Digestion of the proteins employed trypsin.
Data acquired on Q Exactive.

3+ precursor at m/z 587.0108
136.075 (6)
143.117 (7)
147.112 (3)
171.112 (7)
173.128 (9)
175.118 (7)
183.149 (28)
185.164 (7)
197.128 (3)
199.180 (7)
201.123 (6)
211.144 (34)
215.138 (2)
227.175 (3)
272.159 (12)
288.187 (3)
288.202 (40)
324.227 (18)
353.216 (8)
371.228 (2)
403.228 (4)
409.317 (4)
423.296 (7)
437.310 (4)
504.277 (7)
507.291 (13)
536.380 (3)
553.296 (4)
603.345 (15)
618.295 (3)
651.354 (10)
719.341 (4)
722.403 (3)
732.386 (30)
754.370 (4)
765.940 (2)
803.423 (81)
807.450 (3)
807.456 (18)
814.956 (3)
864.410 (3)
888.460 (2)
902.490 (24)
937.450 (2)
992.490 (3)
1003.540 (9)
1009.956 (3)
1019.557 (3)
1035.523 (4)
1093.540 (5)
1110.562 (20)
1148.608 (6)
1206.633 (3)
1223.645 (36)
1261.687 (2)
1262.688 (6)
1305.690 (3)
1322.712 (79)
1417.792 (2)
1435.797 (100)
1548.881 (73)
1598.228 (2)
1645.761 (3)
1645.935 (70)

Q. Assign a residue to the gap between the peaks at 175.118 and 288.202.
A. A residue mass of 113.084, that of leucine or isoleucine (L/I), matches the observed gap of 113.084.

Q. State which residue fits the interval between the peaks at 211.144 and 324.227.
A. The gap is 113.083, which matches leucine or isoleucine (L/I), residue mass 113.084.

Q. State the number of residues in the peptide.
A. Length: 15 residues.

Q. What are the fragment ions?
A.
- y(1)+, 175.118
- y(2)+, 288.202
- y(5)+, 651.354
- y(6)+, 807.456
- y(9)+, 1110.562
- y(10)+, 1223.645
- y(11)+, 1322.712
- y(12)+, 1435.797
- y(13)+, 1548.881
- y(14)+, 1645.935
- b(2)+, 211.144
- b(3)+, 324.227
- b(4)+, 437.310
- b(5)+, 536.380
- y(8)-NH3+, 992.490
- y(9)-NH3+, 1093.540
- y(11)-NH3+, 1305.690
- y(12)-H2O+, 1417.792
- y(13)-H2O++, 765.940
- y(14)-NH3++, 814.956
- a(2)+, 183.149
- a(4)+, 409.317
- int LT-H2O, 197.128
- int LI-CO, 199.180
- int LT, 215.138
- int LI, 227.175
- int PLIV, 423.296

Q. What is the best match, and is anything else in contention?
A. IPLIVLTSDRPHELR (high)

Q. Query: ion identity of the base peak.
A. The m/z 1435.797 peak is y(12)+, meaning the last 12 residues (IVLTSDRPHELR), charge 1+.

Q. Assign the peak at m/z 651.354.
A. Peak at m/z 651.354, assigned y(5)+: the last 5 residues (PHELR), charge 1+.

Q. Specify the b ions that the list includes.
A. b2, b3, b4 and b5.

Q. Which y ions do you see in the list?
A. y1, y2, y5, y6, y9, y10, y11, y12, y13 and y14.